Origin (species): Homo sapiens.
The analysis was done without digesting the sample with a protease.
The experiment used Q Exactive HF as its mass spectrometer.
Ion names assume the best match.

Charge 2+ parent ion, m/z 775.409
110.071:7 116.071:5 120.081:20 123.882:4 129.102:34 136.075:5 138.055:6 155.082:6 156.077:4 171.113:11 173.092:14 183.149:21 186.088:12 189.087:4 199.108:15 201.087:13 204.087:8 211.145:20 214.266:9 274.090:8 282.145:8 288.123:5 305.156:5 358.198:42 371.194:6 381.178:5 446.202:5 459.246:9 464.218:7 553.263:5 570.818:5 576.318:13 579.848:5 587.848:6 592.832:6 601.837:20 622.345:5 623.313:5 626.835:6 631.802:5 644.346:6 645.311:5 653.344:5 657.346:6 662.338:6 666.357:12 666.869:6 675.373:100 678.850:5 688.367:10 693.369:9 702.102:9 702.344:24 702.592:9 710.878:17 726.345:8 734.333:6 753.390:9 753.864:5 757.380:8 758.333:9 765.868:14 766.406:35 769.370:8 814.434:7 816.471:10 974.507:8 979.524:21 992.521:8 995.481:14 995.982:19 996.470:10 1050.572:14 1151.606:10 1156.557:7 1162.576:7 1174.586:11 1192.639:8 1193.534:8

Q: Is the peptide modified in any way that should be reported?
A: The answer is no.

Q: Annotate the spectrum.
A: immonium Y at 136.075, internal PT-CO at 171.113, a2 at 173.092, internal PI-CO at 183.149, internal PT at 199.108, b2 at 201.087, internal PI at 211.145, y3 at 358.198, internal APTT at 371.194, b4-H2O at 381.178, y4 at 459.246, b6-H2O at 553.263, y10++ at 576.318, y11++ at 626.835, b12++ at 645.311, internal PTTAYK at 662.338, y12-H2O++ at 666.357, y12-NH3++ at 666.869, y12++ at 675.373, y6 at 688.367, b13-NH3++ at 693.369, y13-NH3++ at 702.344, y13++ at 710.878, b7 at 734.333, prec-H2O++ at 766.406, y7 at 816.471, y8 at 979.524, y9 at 1050.572, y10 at 1151.606, b11-H2O at 1174.586, b11 at 1192.639

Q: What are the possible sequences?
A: EAPTTAYKKTTPIE [99%]

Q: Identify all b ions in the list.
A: b2, b7, b11 and b12.

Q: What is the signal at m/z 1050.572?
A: m/z: 1050.572 | Ion: y9 | Description: the last 9 residues (AYKKTTPIE), charge 1+

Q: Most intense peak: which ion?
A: The identity of the m/z 675.373 peak is y12++: the last 12 residues (PTTAYKKTTPIE), charge 2+.

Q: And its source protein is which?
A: Hematopoietic lineage cell-specific protein (HCLS1, P14317), residues 216 to 229.